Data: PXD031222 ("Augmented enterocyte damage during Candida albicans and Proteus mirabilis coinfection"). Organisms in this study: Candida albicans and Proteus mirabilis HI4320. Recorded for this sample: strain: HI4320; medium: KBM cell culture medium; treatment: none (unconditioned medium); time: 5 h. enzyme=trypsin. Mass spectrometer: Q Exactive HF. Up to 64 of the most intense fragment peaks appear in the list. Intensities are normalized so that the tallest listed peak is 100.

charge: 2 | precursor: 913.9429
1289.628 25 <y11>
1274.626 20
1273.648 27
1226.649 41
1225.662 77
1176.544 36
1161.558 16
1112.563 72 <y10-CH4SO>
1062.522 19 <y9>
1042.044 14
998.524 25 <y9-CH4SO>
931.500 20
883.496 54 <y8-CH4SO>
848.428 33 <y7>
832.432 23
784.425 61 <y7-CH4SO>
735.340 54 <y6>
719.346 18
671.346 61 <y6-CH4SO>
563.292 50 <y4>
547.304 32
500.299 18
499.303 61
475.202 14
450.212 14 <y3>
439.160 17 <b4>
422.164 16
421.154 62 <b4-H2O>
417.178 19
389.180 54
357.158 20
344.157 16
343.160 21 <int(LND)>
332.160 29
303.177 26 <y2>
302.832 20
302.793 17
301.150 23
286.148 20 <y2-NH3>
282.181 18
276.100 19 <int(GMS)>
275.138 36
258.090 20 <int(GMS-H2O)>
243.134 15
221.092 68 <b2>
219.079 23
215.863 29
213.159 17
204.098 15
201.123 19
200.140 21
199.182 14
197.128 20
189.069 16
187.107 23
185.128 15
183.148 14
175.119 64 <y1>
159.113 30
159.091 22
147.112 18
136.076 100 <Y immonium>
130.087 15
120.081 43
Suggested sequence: YGMSVLNDVLGDLM(+15.99)QR (0.99)
Mods: oxidation on M14
Elemental formula: C77H127N21O26S2
Precursor mass error: +0.5 ppm
Cleavages seen: 10 of 15
Source protein: Trigger factor (tig, B4EU52)
Location: 58-73